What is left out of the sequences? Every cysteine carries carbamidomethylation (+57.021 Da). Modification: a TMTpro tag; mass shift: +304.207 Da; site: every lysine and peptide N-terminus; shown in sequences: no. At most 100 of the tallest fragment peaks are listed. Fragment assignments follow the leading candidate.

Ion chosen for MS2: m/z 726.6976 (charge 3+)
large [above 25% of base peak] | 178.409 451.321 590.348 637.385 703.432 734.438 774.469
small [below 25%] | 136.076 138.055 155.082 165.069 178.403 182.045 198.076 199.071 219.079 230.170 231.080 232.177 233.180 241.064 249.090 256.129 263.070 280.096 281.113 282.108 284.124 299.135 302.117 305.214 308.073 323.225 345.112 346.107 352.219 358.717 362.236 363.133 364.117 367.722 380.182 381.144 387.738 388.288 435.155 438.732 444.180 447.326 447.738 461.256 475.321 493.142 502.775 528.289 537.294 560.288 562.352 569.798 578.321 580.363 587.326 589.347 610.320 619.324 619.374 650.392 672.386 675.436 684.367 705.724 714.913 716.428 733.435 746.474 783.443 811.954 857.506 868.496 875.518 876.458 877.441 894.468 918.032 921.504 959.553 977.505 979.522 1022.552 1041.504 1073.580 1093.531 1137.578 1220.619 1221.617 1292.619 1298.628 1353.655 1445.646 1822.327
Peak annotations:
y1: 451.32
y2: 580.36
y3: 637.39
y4: 734.44
y4^2: 367.72
y5: 894.47
y5^2: 447.74
y6: 1041.50
b1: 362.24
b2: 475.32
b3: 590.35
b4: 703.43
b5: 774.47
b6: 921.50
b7: 1022.55
b8: 1137.58
y3-H2O: 619.37
y4-H2O: 716.43
y4-H2O^2: 358.72
y5-H2O: 876.46
y5-NH3: 877.44
y5-H2O^2: 438.73
y6-CH4SO: 977.51
b6-CH4SO: 857.51
b8-CH4SO: 1073.58
b9-CH4SO: 1220.62
a2: 447.33
a3: 562.35
a4: 675.44
a5: 746.47
internal PG: 155.08
internal AM[+15.9949]: 219.08
internal M[+15.9949]T-H2O: 231.08
internal M[+15.9949]T: 249.09
internal DM[+15.9949]: 263.07
internal PGE: 284.12
internal M[+15.9949]C: 308.07
internal M[+15.9949]TD-H2O: 346.11
internal M[+15.9949]TD: 364.12
internal AM[+15.9949]TD: 435.16
cleaved tag: 305.21
b9-CH4SO M+1: 1221.62
Interpretation: GLDIAM[+15.9949]TDM[+15.9949]CPGEK
Estimated confidence: confident, 99%
Chemical formula: C78[13C]14H154N18[15N]4O31S3 | Precursor mass error: +2.1 ppm | Matched intensity: 69% | Backbone bonds with an ion: 13 of 13 | Neutral mass: 2177.071 Da

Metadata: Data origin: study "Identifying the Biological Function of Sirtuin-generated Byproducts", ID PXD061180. The material is from Homo sapiens. Sample conditions: strain: HCT116; material: cell lysate; extract: soluble fraction after 48-58 °C heat gradient; multiplexed treatments: water control, O-acetyl-ADP-ribose, ADP-ribose, nicotinamide, NAD, AMP (1 mM each). Proteolysis: trypsin. Fragmentation was carried out by HCD, with Orbitrap Fusion Lumos as the instrument.